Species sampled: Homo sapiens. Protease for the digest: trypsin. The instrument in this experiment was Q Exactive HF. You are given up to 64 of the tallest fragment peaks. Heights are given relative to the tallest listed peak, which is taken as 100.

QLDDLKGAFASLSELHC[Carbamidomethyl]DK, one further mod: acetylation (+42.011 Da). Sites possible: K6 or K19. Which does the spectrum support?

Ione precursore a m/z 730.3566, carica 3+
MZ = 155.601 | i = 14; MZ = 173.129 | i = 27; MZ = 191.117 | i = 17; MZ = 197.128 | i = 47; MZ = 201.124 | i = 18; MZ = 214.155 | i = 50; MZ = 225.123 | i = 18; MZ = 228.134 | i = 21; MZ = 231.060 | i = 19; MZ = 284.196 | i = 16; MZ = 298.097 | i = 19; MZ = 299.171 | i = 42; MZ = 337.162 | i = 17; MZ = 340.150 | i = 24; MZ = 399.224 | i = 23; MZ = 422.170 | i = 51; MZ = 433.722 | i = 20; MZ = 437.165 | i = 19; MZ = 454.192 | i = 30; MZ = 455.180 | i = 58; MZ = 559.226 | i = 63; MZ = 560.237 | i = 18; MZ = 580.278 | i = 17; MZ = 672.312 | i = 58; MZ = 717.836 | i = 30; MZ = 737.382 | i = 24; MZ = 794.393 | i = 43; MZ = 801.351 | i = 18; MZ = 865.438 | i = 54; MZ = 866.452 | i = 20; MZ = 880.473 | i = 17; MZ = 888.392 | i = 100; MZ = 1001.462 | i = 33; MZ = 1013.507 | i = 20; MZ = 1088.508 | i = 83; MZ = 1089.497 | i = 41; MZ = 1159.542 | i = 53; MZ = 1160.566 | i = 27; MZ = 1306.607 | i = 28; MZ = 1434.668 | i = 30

With the modification on K6 there is a fit to y(4) at 559.226, y(7) at 888.392 and y(9) at 1088.508; with it on K19 there is not. The peptide is QLDDLK[Acetyl]GAFASLSELHC[Carbamidomethyl]DK; the site is K6.

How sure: firm, 99%
Marked peaks:
mz,ion
422.170,y(3)
559.226,y(4)
672.312,y(5)
801.351,y(6)
888.392,y(7)
1001.462,y(8)
1088.508,y(9)
1159.542,y(10)
580.278,y(10)(2+)
1306.607,y(11)
1434.668,y(13)
717.836,y(13)(2+)
225.123,b(2)-17
340.150,b(3)-17
454.192,b(4)-18
455.180,b(4)-17
737.382,b(6)-18
794.393,b(7)-18
865.438,b(8)-18
433.722,b(8)-17(2+)
1013.507,b(9)-17
214.155,a(2)
173.129,int SL-28
201.124,int SL
228.134,int K[Acetyl]G
231.060,int DD
284.196,int LK[Acetyl]
298.097,int HC[Carbamidomethyl]
299.171,int K[Acetyl]GA
399.224,int DLK[Acetyl]